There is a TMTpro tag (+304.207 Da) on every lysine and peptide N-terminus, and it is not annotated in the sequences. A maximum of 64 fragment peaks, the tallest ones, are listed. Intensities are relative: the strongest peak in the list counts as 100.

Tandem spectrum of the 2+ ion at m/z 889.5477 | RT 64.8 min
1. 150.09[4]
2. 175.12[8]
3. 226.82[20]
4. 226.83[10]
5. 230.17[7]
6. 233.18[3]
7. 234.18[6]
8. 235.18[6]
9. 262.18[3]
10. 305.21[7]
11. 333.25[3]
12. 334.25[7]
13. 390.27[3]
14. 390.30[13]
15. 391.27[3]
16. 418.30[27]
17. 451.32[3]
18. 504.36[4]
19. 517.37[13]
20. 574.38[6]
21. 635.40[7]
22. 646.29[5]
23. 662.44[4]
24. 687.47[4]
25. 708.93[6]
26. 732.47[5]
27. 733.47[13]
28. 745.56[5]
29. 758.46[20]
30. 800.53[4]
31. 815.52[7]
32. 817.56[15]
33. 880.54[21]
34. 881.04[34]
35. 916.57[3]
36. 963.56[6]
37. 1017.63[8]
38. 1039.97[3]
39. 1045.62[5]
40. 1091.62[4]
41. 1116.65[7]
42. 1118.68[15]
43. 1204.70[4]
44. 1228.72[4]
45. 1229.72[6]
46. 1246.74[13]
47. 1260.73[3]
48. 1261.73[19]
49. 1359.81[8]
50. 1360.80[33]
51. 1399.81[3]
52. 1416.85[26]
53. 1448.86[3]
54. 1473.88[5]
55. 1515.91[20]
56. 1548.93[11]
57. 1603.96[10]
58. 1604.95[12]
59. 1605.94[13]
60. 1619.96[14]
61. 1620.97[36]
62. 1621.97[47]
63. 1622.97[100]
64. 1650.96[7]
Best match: unassigned
Measured neutral mass: 1777.081 Da

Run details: Protease used: trypsin. Instrument of acquisition: Orbitrap Fusion Lumos.